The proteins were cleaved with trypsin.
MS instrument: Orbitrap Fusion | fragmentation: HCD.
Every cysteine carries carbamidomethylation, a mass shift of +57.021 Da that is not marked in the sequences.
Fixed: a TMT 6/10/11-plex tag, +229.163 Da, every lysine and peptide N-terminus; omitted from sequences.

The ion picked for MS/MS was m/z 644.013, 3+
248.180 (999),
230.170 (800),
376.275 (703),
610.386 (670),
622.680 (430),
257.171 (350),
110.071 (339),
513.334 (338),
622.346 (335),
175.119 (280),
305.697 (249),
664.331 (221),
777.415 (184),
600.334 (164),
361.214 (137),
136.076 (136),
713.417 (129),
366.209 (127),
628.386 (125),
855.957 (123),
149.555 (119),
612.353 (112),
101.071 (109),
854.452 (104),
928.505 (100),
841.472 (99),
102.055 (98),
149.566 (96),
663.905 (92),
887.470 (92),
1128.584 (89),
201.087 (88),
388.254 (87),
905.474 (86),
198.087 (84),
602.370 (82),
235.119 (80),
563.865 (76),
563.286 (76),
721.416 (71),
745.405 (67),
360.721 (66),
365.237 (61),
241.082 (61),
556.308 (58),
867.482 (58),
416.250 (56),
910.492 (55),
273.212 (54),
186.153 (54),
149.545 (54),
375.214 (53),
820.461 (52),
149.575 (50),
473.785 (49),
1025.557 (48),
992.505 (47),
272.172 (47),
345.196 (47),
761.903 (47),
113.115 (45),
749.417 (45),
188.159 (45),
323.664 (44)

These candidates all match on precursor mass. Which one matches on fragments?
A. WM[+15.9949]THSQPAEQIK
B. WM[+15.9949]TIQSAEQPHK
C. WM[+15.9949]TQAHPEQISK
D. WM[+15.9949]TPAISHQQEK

Candidate B.

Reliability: 0.99
Peaks accounted for: Imm-Q at 101.07, Imm-E at 102.06, Imm-H at 110.07, intact tag at 230.17, y2 2+ at 257.17, y3 2+ at 305.70, y4-NH3 2+ at 361.21, y1 at 376.28, a1 at 388.25, b1 at 416.25, y2 at 513.33, b2 at 563.29, b3-CH4SO at 600.33, y3 at 610.39, parent-CH4SO 3+ at 622.68, b3 at 664.33, b4-CH4SO at 713.42, y4-NH3 at 721.42, a4 at 749.42, b4 at 777.42, b5-CH4SO at 841.47, y5 at 867.48, b5-H2O at 887.47, b5 at 905.47, b6-CH4SO at 928.51, b6 at 992.51, y7 at 1025.56, b8-CH4SO at 1128.58